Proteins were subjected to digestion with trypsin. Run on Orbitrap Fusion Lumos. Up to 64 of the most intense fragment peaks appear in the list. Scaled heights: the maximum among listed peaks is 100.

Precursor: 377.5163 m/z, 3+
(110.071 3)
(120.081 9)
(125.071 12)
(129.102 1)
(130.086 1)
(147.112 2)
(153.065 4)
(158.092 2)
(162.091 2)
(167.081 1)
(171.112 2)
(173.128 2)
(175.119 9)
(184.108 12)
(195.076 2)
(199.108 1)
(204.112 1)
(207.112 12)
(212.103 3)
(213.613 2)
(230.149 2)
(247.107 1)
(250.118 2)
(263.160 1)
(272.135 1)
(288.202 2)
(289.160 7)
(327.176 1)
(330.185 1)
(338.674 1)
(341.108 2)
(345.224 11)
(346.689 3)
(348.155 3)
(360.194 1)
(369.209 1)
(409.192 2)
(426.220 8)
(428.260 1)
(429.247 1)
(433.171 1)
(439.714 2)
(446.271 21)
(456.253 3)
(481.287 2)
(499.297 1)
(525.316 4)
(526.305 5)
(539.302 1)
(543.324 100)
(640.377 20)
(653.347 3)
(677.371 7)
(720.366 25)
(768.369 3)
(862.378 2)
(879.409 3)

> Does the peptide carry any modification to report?
The answer is no.

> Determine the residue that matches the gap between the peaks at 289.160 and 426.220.
That is a gap of 137.060, so it matches histidine (H) (residue mass 137.059).

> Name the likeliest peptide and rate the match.
SFQDNLHNR
Match probability: 99%

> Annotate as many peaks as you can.
- 110.071: Imm-H
- 120.081: Imm-F
- 158.092: y1-NH3
- 175.119: y1
- 207.112: a2
- 213.613: y3²⁺
- 272.135: y2-NH3
- 289.160: y2
- 327.176: y5²⁺
- 409.192: y3-NH3
- 426.220: y3
- 439.714: y7-H2O²⁺
- 539.302: y4
- 653.347: y5
- 768.369: y6
- 879.409: y7-NH3

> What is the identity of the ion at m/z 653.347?
The signal at m/z 653.347 is annotated y5: the last 5 residues (NLHNR), charge 1+.